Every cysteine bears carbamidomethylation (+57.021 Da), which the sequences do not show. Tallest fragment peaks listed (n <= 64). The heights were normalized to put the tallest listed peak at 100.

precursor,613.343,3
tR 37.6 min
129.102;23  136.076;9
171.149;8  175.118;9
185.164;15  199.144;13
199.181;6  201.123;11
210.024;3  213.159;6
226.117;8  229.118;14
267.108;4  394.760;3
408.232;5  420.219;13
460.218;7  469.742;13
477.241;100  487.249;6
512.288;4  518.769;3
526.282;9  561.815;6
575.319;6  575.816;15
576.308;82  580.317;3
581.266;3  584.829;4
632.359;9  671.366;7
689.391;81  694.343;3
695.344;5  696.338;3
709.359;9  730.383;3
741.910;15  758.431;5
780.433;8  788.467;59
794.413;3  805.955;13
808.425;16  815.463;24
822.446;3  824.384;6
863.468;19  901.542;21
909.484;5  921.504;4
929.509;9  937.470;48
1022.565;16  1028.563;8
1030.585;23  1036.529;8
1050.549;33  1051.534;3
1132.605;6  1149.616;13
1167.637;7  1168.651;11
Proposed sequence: IDKSQVHEIVLVGGSTR
Confidence in the match: secure, 99%
Alternatives: none close
PTMs: none; Molecular formula: C79H136N24O26; Calculated mass: 1837.0058 Da; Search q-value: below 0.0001; Protein: Heat shock protein 70 (SMACR_08900, A0A8S8ZGZ7)
Matched peaks: 175.118: y1, 420.219: y4, 477.241: y5, 576.308: y6, 689.391: y7, 788.467: y8, 901.542: y9, 1030.585: y10, 1167.637: y11, 229.118: b2, 671.366: b6, 808.425: b7, 937.470: b8, 1050.549: b9, 1149.616: b10, 575.319: b10++, 460.218: y5-NH3, 575.816: y11-NH3++, 1132.605: b10-NH3, 201.123: a2, 780.433: a7, 1022.565: a9, 185.164: internal IV-CO, 213.159: internal IV, 267.108: internal HE

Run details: Organism(s): Sordaria macrospora. Conditions of this sample: strain: R19027 (wild type); genotype: wild type; genome: PRJNA391581; material: mycelium; time: 7 days; medium: BMM liquid medium; method: trypsin digestion, pH 8. The digest was prepared with trypsin.